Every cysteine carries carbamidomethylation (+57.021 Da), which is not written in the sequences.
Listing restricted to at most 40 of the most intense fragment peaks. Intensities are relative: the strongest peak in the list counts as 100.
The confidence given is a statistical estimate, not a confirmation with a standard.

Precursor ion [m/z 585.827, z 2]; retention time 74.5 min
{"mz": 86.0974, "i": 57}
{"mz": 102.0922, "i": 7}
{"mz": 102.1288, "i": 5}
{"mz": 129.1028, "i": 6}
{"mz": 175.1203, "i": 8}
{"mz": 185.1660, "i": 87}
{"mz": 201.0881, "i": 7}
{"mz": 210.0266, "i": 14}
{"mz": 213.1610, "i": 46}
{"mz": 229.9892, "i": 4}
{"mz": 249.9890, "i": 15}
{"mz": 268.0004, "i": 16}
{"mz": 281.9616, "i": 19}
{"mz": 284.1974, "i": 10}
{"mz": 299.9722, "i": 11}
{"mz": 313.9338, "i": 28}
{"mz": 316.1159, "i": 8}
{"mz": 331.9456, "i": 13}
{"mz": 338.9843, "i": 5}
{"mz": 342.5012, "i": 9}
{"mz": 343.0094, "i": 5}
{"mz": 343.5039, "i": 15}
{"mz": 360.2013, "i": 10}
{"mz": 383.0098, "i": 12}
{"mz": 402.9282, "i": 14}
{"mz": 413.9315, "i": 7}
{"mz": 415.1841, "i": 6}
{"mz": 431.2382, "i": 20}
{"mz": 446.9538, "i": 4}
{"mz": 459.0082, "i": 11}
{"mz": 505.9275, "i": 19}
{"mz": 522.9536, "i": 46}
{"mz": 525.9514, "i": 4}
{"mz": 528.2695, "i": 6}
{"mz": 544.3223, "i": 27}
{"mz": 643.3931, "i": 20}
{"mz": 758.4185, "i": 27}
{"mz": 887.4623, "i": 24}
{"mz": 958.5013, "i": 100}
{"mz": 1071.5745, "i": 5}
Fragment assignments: 86.0974 [imm(L/I)]; 175.1203 [y1]; 185.1660 [a2]; 201.0881 [internal AE]; 213.1610 [b2]; 284.1974 [b3]; 316.1159 [internal AED]; 360.2013 [y3]; 415.1841 [internal AEDV]; 431.2382 [y4]; 528.2695 [b5]; 544.3223 [y5]; 643.3931 [y6]; 758.4185 [y7]; 887.4623 [y8]; 958.5013 [y9]
Match: VIAEDVLAANR, confident
Mods: none | Calculated monoisotopic mass: 1169.6404 Da | Matched intensity: 61% | Cleavages seen: 8 of 10 | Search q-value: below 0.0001 | Measured neutral mass: 1169.639 Da | Order not fixed by the main ion series: V1-I2, A9-N10

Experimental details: Protease: trypsin. The experiment used Q Exactive as its mass spectrometer.